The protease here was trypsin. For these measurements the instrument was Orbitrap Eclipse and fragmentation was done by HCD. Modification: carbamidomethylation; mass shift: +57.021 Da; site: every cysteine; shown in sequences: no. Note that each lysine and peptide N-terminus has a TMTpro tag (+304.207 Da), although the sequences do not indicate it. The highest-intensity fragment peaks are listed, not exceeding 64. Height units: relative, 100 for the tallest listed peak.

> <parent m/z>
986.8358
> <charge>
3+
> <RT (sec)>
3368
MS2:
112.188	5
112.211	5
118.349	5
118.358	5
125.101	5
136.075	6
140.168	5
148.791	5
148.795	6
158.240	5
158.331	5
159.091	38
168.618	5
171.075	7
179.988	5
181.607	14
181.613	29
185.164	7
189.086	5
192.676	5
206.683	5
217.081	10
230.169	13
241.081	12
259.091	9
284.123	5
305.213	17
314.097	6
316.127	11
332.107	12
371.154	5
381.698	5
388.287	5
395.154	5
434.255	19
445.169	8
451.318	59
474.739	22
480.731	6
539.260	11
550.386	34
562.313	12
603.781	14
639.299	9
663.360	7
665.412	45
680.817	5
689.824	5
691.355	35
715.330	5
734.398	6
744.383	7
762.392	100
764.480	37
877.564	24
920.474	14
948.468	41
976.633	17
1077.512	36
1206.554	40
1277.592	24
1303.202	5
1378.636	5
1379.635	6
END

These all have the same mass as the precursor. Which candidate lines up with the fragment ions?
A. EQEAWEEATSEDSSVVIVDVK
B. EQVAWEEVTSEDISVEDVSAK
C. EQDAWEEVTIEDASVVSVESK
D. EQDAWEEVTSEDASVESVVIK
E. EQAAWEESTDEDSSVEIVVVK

Answer: A

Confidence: 0.99
Ions assigned: 159.091 immonium W, 171.075 internal TS-H2O, 189.086 internal TS, 217.081 internal SE, 241.081 internal EE-H2O, 259.091 internal EE, 305.213 cleaved tag, 314.097 internal SED-H2O, 316.127 internal WE, 332.107 internal SED, 434.255 b1, 445.169 internal WEE, 451.318 y1, 550.386 y2, 562.313 b2, 663.360 a3, 665.412 y3, 691.355 b3, 734.398 a4, 744.383 b4-H2O, 762.392 b4, 764.480 y4, 877.564 y5, 920.474 a5, 948.468 b5, 976.633 y6, 1077.512 b6, 1206.554 b7, 1277.592 b8, 1378.636 b9, 1379.635 b9 M+1